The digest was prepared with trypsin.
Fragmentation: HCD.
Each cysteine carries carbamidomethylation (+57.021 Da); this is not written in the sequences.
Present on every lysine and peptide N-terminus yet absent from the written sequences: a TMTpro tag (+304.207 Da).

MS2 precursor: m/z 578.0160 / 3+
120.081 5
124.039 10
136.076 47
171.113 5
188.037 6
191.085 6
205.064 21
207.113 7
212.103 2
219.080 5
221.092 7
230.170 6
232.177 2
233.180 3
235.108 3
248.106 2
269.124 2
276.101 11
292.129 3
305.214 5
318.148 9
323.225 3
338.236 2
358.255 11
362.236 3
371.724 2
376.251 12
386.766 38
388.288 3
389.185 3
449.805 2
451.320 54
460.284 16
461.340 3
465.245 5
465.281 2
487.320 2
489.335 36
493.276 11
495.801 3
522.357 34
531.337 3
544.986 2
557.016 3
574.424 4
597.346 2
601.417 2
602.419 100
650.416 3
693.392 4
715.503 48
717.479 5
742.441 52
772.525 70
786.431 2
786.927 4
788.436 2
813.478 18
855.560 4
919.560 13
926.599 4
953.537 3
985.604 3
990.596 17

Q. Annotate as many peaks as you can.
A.
451.320: y1 +K
522.357: y2 +A
742.441: y4 +YG
371.724: y4²⁺
813.478: y5 +A
376.251: b1 +A
489.335: b2 +L
602.419: b3 +I
715.503: b4 +I
772.525: b5 +G
919.560: b6 +M[Oxidation]
990.596: b7 +A
953.537: y7-CH4SO
855.560: b6-CH4SO
926.599: b7-CH4SO
461.340: a2
574.424: a3
171.113: IG internal
191.085: M[Oxidation]A-CO internal
205.064: GM[Oxidation] internal
207.113: AY-CO internal
219.080: M[Oxidation]A internal
221.092: YG internal
235.108: AY internal
276.101: GM[Oxidation]A internal
292.129: AYG internal
318.148: IGM[Oxidation] internal
389.185: IGM[Oxidation]A internal
136.076: immonium Y
305.214: intact tag

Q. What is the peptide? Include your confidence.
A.
1. ALIIGM[Oxidation]AYGAK (99%)

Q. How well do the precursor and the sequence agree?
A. The m/z should be 578.0156 in theory, so the error is +0.7 ppm.

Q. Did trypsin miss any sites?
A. None.